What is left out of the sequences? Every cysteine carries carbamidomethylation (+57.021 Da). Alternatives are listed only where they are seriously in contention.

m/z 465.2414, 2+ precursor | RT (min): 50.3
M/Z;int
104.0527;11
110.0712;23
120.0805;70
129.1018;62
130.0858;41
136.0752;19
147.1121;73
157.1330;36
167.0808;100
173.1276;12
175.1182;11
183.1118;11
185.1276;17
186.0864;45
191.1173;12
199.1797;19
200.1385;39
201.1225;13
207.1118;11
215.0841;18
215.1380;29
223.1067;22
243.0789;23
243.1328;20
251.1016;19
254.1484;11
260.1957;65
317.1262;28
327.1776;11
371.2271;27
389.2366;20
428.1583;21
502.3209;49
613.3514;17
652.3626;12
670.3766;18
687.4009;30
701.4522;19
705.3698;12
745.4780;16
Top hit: (pyro)-QMGQLELK, 99%
Modified residues: cyclisation to pyroglutamate on the N-terminus
Theoretical neutral mass: 928.4688 Da
Matched intensity: 45%
Observed mass: 928.468 Da
Fragment matches:
mz,ion
147.1121,y1
260.1957,y2
389.2366,y3
502.3209,y4
687.4009,y6
243.0789,b2
428.1583,b4
129.1018,y1-H2O
130.0858,y1-NH3
371.2271,y3-H2O
613.3514,y5-NH3
670.3766,y6-NH3
215.0841,a2
317.1262,internal MGQ
104.0527,imm M

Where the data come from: Source organism: Actinia fragacea. Proteome survey of the sea anemone Actinia fragacea, comparing the venomous nematocyst extract with four tissues (acrorhagi, tentacles, mesenteric filaments, column) and mucus secretion. Nematocysts were isolated from pooled tentacles of specimen batches, and tissues and mucus were dissected from three specimens, to catalogue toxins, antimicrobial peptides and other bioactive proteins. The peptides result from digestion with trypsin. Tandem mass spectra were obtained on Q Exactive HF by means of HCD fragmentation.